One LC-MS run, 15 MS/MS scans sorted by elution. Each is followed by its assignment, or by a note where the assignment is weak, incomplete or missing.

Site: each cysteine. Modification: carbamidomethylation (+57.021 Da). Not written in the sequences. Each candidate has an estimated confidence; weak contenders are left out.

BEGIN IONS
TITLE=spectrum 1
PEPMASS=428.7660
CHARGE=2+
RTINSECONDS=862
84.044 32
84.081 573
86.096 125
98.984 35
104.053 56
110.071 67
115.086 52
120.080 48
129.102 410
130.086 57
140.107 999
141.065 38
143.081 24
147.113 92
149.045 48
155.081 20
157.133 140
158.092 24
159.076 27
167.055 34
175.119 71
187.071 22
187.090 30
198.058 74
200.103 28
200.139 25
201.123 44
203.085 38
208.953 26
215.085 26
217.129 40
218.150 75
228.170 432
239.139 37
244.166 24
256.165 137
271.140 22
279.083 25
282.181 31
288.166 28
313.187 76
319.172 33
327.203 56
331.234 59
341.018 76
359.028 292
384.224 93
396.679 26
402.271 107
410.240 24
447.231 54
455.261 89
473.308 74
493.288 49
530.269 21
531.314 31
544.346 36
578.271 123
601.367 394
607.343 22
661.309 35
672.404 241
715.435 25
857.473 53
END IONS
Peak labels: 147.113 y1, 218.150 y2, 402.271 y3, 473.308 y4, 544.346 y5, 601.367 y6, 672.404 y7, 256.165 b2, 313.187 b3, 384.224 b4, 455.261 b5, 129.102 y1-H2O, 130.086 y1-NH3, 200.139 y2-H2O, 201.123 y2-NH3, 239.139 b2-NH3, 157.133 a1, 228.170 a2, 200.103 int AGA, 271.140 int AGAA, 327.203 int AAK[Propionyl], 84.081 immonium K-NH3
Suggested sequence: K[Propionyl]AGAAK[Propionyl]AK (high, 85%)

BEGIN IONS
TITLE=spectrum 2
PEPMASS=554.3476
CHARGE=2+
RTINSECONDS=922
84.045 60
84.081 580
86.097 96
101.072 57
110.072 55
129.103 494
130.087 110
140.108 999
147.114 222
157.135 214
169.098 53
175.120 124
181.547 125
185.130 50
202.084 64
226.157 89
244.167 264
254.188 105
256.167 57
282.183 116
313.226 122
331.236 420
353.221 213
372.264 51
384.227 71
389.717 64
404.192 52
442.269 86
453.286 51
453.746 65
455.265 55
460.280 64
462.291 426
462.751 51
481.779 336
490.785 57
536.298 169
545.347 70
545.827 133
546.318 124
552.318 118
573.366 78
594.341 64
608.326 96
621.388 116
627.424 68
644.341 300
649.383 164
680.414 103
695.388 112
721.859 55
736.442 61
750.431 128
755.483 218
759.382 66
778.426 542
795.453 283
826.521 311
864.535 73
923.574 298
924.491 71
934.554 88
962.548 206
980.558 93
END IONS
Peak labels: 147.114 y1, 244.167 y2, 372.264 y3, 627.424 y5, 755.483 y7, 826.521 y8, 923.574 y9, 462.291 y9++, 282.183 b2, 353.221 b3, 552.318 b6, 736.442 b7, 864.535 b8, 129.103 y1-H2O, 130.087 y1-NH3, 226.157 y2-H2O, 157.135 a1, 254.188 a2, 545.347 parent-H2O++, 384.227 int GAAK[Propionyl], 84.081 immonium K-NH3
Suggested sequence: K[Propionyl]PAGAAK[Propionyl]KPK (moderate, 75%); or [Propionyl]-KPAGAAK[Propionyl]KPK (very low, 10%)

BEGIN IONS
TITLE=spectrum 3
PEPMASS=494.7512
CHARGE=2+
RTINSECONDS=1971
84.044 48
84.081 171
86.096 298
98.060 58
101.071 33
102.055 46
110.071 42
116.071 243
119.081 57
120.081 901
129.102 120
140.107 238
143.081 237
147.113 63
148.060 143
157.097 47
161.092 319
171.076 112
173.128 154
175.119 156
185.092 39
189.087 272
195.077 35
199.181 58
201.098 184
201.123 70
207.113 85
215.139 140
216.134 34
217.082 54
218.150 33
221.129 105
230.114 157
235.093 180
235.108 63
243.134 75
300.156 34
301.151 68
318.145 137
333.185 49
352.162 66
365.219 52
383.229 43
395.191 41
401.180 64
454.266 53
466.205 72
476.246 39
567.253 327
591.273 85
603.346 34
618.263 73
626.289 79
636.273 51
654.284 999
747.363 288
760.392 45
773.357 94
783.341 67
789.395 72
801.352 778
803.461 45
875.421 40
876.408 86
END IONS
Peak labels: 148.060 y1, 235.093 y2, 230.114 b2, 301.151 b3, 217.082 y2-H2O, 333.185 b6-H2O++, 84.044 immonium E-H2O, 101.071 immonium Q, 102.055 immonium E
Suggested sequence: TQAPTK[Propionyl]ASE (low, 40%)

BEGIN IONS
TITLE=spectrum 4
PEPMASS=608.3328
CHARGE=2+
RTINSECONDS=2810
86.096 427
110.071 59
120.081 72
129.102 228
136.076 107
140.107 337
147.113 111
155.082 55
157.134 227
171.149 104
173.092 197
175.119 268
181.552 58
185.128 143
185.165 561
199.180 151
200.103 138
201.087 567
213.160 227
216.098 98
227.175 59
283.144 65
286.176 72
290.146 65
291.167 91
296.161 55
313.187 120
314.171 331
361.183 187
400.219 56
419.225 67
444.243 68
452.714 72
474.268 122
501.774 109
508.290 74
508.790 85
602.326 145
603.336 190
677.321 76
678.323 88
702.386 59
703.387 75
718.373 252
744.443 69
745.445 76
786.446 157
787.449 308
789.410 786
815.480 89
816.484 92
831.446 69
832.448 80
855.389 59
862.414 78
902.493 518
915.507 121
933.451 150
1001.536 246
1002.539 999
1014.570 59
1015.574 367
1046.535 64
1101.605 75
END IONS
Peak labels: 147.113 y1, 291.167 y3, 419.225 y4, 718.373 y6, 789.410 y7, 902.493 y8, 1015.574 y9, 508.290 y9++, 201.087 b2, 314.171 b3, 129.102 y1-H2O, 296.161 b3-H2O, 173.092 a2, 286.176 a3, 400.219 int K[Propionyl]QS, 86.096 immonium L/I, 508.790 y9++ M+1
Suggested sequence: AEIIADK[Propionyl]QSGK (high, 90%)

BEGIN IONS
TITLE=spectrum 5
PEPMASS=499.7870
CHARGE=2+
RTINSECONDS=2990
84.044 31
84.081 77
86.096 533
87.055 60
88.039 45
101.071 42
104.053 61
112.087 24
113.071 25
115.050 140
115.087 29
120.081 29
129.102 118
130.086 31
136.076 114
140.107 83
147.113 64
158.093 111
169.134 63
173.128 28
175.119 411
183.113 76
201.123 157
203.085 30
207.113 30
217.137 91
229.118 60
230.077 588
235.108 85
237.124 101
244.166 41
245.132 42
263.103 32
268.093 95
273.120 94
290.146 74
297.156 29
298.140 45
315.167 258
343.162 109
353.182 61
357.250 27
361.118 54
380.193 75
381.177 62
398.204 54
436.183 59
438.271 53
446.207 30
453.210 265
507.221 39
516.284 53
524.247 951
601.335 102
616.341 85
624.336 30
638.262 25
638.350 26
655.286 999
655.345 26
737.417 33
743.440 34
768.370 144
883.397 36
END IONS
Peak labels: 147.113 y1, 244.166 y2, 601.335 y5, 129.102 y1-H2O, 130.086 y1-NH3, 84.081 immonium K-NH3, 87.055 immonium N, 136.076 immonium Y
Suggested sequence: VNK[Propionyl]PPYPK (very low, 25%)

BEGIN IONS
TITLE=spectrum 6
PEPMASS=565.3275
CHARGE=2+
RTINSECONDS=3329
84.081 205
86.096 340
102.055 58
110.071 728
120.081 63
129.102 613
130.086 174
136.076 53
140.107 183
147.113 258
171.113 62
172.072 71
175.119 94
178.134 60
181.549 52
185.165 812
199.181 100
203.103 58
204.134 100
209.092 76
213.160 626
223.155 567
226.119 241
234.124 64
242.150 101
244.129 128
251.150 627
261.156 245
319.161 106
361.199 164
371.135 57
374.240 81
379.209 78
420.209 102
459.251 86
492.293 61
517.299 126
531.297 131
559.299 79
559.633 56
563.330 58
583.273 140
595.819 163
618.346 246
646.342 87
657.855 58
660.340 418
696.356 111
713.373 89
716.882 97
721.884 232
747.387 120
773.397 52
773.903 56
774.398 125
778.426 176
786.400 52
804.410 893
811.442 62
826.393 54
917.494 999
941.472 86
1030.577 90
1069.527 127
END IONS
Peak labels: 147.113 y1, 517.299 y4, 618.346 y5, 747.387 y6, 804.410 y7, 917.494 y8, 459.251 y8++, 1030.577 y9, 213.160 b2, 129.102 y1-H2O, 130.086 y1-NH3, 786.400 y7-H2O, 185.165 a2, 84.081 immonium K-NH3, 86.096 immonium L/I, 102.055 immonium E
Suggested sequence: VLLGETGK[Propionyl]EK (high, 85%)

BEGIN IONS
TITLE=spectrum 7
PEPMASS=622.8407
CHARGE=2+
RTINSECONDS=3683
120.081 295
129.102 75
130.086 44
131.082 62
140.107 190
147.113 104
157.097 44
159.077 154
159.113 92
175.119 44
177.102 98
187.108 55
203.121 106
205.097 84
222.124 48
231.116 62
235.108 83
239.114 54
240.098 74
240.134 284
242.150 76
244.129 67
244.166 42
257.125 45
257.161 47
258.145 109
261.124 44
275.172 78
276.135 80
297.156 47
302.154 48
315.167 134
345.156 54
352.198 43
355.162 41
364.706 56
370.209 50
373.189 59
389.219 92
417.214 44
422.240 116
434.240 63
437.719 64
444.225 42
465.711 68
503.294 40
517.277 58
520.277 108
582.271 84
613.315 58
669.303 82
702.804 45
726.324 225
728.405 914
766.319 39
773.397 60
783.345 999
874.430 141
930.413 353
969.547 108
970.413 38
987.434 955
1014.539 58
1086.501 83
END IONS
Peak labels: 175.119 y1, 503.294 y5, 728.405 y7, 364.706 y7++, 969.547 y9, 276.135 b3, 517.277 b5, 120.081 immonium F
Suggested sequence: GAFGK[Propionyl]PQGTVAR (low, 40%)

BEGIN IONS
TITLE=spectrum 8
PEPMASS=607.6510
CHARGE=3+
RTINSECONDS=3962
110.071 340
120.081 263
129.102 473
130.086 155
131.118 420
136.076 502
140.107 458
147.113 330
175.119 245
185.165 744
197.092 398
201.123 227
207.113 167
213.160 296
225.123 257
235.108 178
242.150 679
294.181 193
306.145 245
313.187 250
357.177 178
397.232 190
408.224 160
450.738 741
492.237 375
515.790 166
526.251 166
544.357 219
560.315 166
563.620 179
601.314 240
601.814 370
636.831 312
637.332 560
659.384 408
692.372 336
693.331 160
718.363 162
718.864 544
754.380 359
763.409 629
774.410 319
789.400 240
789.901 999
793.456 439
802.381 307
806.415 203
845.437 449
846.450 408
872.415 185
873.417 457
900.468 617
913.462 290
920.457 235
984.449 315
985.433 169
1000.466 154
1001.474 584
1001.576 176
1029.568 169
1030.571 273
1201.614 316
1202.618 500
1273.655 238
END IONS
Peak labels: 175.119 y1, 544.357 y4, 659.384 y5, 774.410 y6, 1029.568 y8, 1201.614 y10, 601.314 y10++, 636.831 y11++, 718.363 y12++, 789.400 y14++, 242.150 b2, 313.187 b3, 225.123 b2-NH3, 306.145 int AAY, 357.177 int GDK[Propionyl], 136.076 immonium Y, 601.814 y10++ M+1, 637.332 y11++ M+1, 718.864 y12++ M+1, 789.901 y14++ M+1, 1030.571 y8 M+1, 1202.618 y10 M+1
Suggested sequence: LQAAYAGDK[Propionyl]ADDIQKR isolated at M+2 (high, 90%)

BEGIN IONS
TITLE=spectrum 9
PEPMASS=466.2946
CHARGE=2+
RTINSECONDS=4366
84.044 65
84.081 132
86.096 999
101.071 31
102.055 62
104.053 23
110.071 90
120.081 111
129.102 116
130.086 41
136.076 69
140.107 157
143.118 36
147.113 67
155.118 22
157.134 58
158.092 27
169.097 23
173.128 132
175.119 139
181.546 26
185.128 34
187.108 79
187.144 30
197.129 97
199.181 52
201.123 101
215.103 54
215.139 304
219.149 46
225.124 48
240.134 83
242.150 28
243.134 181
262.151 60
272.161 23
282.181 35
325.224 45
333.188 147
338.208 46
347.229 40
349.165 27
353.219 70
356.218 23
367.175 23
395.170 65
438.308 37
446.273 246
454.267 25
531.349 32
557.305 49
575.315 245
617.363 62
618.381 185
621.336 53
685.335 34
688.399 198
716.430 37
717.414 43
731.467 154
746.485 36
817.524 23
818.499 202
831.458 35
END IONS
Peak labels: 147.113 y1, 347.229 y3, 531.349 y4, 618.381 y5, 731.467 y6, 818.499 y7, 201.123 b2, 129.102 y1-H2O, 130.086 y1-NH3, 173.128 a2, 84.081 immonium K-NH3, 86.096 immonium L/I
Suggested sequence: LSISK[Propionyl]SLK (high, 90%)

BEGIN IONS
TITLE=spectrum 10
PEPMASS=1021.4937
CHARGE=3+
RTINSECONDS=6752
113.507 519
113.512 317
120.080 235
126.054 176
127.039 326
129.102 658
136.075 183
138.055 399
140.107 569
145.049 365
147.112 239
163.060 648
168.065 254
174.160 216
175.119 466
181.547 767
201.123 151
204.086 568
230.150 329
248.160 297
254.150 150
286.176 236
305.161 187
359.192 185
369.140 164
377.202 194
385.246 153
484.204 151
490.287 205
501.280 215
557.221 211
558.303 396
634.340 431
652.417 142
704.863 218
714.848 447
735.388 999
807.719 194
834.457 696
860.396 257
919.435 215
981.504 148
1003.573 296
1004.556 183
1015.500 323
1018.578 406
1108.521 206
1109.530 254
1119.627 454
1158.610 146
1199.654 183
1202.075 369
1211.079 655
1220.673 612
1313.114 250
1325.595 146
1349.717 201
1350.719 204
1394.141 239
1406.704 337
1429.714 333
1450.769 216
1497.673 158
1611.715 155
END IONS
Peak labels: 147.112 y1, 248.160 y2, 377.202 y3, 490.287 y4, 634.340 y6, 735.388 y7, 834.457 y8, 1018.578 y9, 1119.627 y10, 1220.673 y11, 1349.717 y12, 1450.769 y13, 230.150 b2, 860.396 b8, 1108.521 b10, 1497.673 b15, 1611.715 b16, 129.102 y1-H2O, 359.192 y3-H2O, 501.280 y9-NH3++, 385.246 int TK[Propionyl]V, 120.080 immonium F, 1109.530 b10 M+1, 1350.719 y12 M+1
Suggested sequence: TKSEN[Deamidated]GLEFTSSGSANTETTK[Propionyl]VTGSLETK isolated at M+1 (low, 40%)

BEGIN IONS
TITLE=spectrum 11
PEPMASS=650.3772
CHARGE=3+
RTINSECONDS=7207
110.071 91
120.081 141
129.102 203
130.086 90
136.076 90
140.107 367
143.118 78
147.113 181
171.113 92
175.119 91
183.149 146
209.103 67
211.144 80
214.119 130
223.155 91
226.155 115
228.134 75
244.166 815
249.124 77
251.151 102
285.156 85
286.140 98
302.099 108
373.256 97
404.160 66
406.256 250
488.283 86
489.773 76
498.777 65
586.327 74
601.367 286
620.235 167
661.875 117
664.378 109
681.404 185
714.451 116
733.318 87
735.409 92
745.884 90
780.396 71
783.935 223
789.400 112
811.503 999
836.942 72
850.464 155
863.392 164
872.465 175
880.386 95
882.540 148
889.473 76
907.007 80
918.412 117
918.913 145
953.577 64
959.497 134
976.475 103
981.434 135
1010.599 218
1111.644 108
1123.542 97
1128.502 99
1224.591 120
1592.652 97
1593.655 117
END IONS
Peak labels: 175.119 y1, 373.256 y3, 488.283 y4, 601.367 y5, 714.451 y6, 811.503 y7, 406.256 y7++, 882.540 y8, 953.577 y9, 1010.599 y10, 1111.644 y11, 214.119 b2, 285.156 b3, 498.777 b9++, 489.773 b9-H2O++
Suggested sequence: VNAAK[Propionyl]NK[Propionyl]TGAAPIIDVVR (high, 90%)

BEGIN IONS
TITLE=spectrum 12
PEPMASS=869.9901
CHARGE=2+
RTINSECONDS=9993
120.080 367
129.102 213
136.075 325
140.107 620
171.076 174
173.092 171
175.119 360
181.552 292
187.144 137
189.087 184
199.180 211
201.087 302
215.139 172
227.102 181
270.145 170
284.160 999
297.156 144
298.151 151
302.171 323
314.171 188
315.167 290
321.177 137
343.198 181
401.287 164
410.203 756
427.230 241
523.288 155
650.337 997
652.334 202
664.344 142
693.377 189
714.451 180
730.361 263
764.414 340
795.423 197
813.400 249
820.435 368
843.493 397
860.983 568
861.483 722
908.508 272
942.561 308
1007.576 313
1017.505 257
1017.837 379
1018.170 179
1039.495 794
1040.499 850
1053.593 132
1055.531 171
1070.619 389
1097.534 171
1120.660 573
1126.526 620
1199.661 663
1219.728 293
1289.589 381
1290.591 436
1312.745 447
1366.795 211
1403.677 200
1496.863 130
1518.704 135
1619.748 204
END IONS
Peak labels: 175.119 y1, 401.287 y3, 714.451 y5, 843.493 y6, 942.561 y7, 1070.619 y8, 1199.661 y9, 1312.745 y10, 1496.863 y11, 427.230 b3, 1053.593 y8-NH3, 410.203 b3-NH3, 523.288 b4-NH3, 652.334 b5-NH3, 860.983 parent-H2O++, 861.483 parent-H2O++ M+1
Suggested sequence: QNK[Propionyl]LEQVEK[Propionyl]ELLR (high, 90%)

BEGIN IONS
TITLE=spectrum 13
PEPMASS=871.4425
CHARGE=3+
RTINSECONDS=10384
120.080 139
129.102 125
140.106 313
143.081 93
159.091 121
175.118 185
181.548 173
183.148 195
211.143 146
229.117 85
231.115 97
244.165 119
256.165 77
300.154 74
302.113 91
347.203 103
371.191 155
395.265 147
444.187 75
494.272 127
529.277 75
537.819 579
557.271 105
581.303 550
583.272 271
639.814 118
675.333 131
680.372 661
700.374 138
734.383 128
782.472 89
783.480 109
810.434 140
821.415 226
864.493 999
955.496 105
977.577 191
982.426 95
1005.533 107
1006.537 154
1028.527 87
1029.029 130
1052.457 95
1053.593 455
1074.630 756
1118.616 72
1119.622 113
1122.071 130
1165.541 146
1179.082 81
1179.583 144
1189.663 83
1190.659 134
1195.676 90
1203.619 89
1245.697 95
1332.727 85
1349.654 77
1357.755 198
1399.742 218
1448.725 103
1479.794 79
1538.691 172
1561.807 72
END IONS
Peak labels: 175.118 y1, 347.203 y3, 494.272 y4, 581.303 y5, 680.372 y6, 864.493 y7, 977.577 y8, 1074.630 y9, 537.819 y9++, 1245.697 y11, 1332.727 y12, 1479.794 y13, 1028.527 y18++, 1179.082 y20++, 143.081 b2, 256.165 b3, 371.191 b4, 557.271 b5, 1538.691 b14, 529.277 a5, 183.148 int PI-CO, 211.143 int PI, 229.117 int ID, 300.154 int AID, 302.113 int DW, 395.265 int PIK[Propionyl], 120.080 immonium F, 159.091 immonium W, 1029.029 y18++ M+1, 1179.583 y20++ M+1
Suggested sequence: AAIDWFDGKEFSGNPIK[Propionyl]VSFATR (high, 90%)

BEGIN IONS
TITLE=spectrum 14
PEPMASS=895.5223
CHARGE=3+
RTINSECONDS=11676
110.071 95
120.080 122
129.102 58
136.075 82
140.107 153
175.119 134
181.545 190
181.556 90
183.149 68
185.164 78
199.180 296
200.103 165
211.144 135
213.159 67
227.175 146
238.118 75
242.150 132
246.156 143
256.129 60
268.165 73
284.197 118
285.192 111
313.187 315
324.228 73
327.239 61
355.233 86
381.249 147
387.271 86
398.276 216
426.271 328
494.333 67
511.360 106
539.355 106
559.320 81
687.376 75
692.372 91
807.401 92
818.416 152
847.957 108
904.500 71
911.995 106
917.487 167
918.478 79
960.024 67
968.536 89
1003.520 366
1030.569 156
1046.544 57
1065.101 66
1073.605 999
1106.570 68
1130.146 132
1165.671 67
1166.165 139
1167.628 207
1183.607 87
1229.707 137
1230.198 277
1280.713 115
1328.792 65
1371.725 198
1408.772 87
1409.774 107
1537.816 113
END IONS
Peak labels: 175.119 y1, 387.271 y3, 559.320 y5, 687.376 y6, 818.416 y7, 917.487 y8, 1030.569 y9, 1167.628 y10, 1280.713 y11, 1408.772 y12, 1537.816 y13, 911.995 y15++, 968.536 y16++, 1073.605 y18++, 1130.146 y19++, 1165.671 y20++, 227.175 b2, 284.197 b3, 355.233 b4, 426.271 b5, 539.355 b6, 960.024 y16-NH3++, 1065.101 y18-NH3++, 199.180 a2, 327.239 a4, 398.276 a5, 511.360 a6, 183.149 int LP-CO, 185.164 int LV-CO, 200.103 int GAA, 211.144 int LP, 213.159 int LV, 242.150 int QL, 313.187 int LGAA, 324.228 int LPL, 110.071 immonium H, 1166.165 y20++ M+1, 1409.774 y12 M+1
Suggested sequence: LLGAALPLLTK[Propionyl]EQLHLVMQGDVIR (high, 90%)

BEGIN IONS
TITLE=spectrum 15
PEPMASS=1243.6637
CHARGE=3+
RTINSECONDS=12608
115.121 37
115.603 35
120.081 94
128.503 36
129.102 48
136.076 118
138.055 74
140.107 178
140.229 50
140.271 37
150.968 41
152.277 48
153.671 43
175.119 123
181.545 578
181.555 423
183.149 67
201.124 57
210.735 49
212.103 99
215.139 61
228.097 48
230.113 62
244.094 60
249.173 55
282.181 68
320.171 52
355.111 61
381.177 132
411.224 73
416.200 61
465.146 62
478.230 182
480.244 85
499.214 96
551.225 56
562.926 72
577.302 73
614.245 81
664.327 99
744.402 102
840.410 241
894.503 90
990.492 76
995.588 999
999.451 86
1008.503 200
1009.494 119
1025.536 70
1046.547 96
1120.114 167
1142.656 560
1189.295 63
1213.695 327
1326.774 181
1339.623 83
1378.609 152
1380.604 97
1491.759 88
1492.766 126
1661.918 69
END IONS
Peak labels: 175.119 y1, 995.588 y8, 1142.656 y9, 1213.695 y10, 1326.774 y11, 1661.918 y14, 840.410 b8, 1008.503 b10, 1491.759 b15, 990.492 b10-H2O, 381.177 int PPAD, 411.224 int PEK[Propionyl], 478.230 int PPPAD, 480.244 int PPADV, 499.214 int PNTGE, 577.302 int PPPADV, 120.081 immonium F, 1492.766 b15 M+1
Suggested sequence: ILDPNTGEPAPVLSSPPPADVSTFLAFPSPEK[Propionyl]LLR (low, 40%)

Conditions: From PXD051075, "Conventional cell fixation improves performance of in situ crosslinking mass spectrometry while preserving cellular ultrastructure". Organisms in this study: Escherichia coli and Homo sapiens. Sample conditions: strain: A549; material: cells; treatment: 4% formaldehyde fixation; dose: 1 mM labeling reagent; time: 30 min labeling; medium: Ham's F-12K with 10% FBS. Enzyme used for proteolysis: trypsin. For these measurements the instrument was Orbitrap Eclipse and fragmentation was done by HCD.